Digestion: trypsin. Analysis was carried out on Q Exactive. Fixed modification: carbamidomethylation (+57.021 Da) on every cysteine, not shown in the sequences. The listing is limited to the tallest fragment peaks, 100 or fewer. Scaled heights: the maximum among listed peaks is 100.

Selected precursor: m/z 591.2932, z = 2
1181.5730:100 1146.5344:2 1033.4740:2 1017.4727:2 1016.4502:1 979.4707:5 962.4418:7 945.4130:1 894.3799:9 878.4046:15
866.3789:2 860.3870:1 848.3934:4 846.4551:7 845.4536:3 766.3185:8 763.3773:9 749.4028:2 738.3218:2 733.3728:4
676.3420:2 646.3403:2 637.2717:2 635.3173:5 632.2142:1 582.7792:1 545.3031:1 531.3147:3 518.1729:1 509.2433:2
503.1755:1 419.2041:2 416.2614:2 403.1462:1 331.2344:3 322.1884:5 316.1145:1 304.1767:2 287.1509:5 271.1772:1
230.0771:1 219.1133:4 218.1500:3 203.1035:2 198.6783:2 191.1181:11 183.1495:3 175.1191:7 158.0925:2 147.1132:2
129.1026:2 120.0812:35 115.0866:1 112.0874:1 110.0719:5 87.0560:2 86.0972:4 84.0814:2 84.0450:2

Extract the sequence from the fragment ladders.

The 2+ precursor at m/z 591.2932 corresponds to a neutral mass of 1180.572 Da.

y ladder as read from the C-terminus, with water plus a proton (19.018) as the base:
y1 175.1191: +156.1013 = R
y3 416.2614: +241.1423 = a gap (could be L/I + Q, in either order)
y4 545.3031: +129.0417 = E
y5 676.3420: +131.0389 = M
y6 763.3773: +87.0353 = S
y7 878.4046: +115.0273 = D
Interval from the last y ion to the full peptide (MH+): 303.17 = a gap (could be F + R, in either order)

Starting from a proton (1.007), the b series reads from the N-terminus:
b2 304.1767: +303.1694 = a gap (could be F + R, in either order)
b3 419.2041: +115.0274 = D
b5 637.2717: +218.0676 = a gap (could be A + M(+15.99), or M + S, in either order)
b6 766.3185: +129.0468 = E
b7 894.3799: +128.0614 = Q
Remainder from the last b ion to MH+ minus water: 269.19 = a gap (could be L/I + R, in either order)

Given the precursor mass, the b ion at 894.3799 and the y ion at 175.1191 break bonds that are 113.09 apart: L/I

Partial sequence: [303.1694]DSMEQLR. Read L as L or I.

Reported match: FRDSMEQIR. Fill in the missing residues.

303.1694 = FR (calculated 303.170)
Whole peptide: calculated 1180.566 Da, measured 1180.572.

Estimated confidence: firm
Identified fragments: 175.1191 (y1); 416.2614 (y3); 545.3031 (y4); 676.3420 (y5); 763.3773 (y6); 878.4046 (y7); 304.1767 (b2); 419.2041 (b3); 637.2717 (b5); 766.3185 (b6); 894.3799 (b7); 158.0925 (y1-NH3); 271.1772 (y2-NH3); 860.3870 (y7-H2O); 1017.4727 (y8-NH3); 509.2433 (y8-NH3++); 287.1509 (b2-NH3); 738.3218 (a6); 866.3789 (a7); 582.7792 (prec-NH3++); 1181.5730 (prec); 84.0450 (immonium E-H2O); 86.0972 (immonium L/I); 112.0874 (immonium R-NH3); 120.0812 (immonium F)
Probable second peptide in the scan: FANDSDAEIAK (2+, m/z 590.78): 147.1132 (y1); 218.1500 (y2); 219.1133 (b2); 331.2344 (y3); 531.3147 (y5); 646.3403 (y6); 733.3728 (y7); 848.3934 (y8); 962.4418 (y9); 1033.4740 (y10)